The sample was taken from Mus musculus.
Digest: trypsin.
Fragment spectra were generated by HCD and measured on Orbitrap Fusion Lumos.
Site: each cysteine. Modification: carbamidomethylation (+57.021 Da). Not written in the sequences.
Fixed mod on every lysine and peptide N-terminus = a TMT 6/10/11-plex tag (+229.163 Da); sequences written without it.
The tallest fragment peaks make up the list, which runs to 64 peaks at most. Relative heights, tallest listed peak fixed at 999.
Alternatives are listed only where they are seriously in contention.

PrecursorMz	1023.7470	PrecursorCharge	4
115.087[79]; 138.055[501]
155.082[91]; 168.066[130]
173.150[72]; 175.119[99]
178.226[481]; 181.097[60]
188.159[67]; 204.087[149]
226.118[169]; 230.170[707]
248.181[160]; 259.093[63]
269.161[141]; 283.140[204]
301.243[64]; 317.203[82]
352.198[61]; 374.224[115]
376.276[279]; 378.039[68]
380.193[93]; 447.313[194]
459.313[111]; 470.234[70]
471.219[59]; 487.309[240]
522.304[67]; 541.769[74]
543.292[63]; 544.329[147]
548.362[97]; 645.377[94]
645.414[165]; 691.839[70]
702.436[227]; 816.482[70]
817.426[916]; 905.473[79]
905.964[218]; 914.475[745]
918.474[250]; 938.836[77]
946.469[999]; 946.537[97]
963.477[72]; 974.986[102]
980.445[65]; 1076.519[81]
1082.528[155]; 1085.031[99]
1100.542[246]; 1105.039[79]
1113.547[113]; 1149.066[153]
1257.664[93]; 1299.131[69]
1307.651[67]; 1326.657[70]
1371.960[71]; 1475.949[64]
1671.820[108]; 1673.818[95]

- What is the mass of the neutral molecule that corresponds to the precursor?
  The neutral mass is 4090.959 Da, from (m/z − 1.00728) × 4.

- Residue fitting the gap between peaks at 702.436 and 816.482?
  The two peaks differ by 114.046; this matches asparagine (N), residue mass 114.043.

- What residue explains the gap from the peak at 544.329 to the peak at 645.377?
  The gap is 101.048, which matches threonine (T), residue mass 101.048.

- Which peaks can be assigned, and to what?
  376.28 (y1), 447.31 (y2), 548.36 (y3), 645.41 (y4), 702.44 (y5), 816.48 (y6), 1257.66 (y10), 914.48 (y15^2), 1085.03 (y18^2), 1113.55 (y19^2), 1149.07 (y20^2), 317.20 (b1), 374.22 (b2), 487.31 (b3), 544.33 (b4), 645.38 (b5), 817.43 (b7), 946.47 (b8), 1100.54 (b10), 905.47 (y15-H2O^2), 905.96 (y15-NH3^2), 963.48 (y16-NH3^2), 1076.52 (y18-NH3^2), 1105.04 (y19-NH3^2), 1082.53 (b10-H2O), 1307.65 (b12-H2O), 459.31 (a3), 918.47 (a8), 155.08 (int. PG), 226.12 (int. PQ), 283.14 (int. GPQ), 380.19 (int. PGPQ), 470.23 (int. PSRE), 230.17 (intact tag)

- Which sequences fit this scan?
  SGIGTGDEPGPQGLNGEAGPEDPSRETPSQENGPTAK [99%]

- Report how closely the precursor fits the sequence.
  Using the theoretical m/z of 1023.7503, one obtains an error of -3.2 ppm.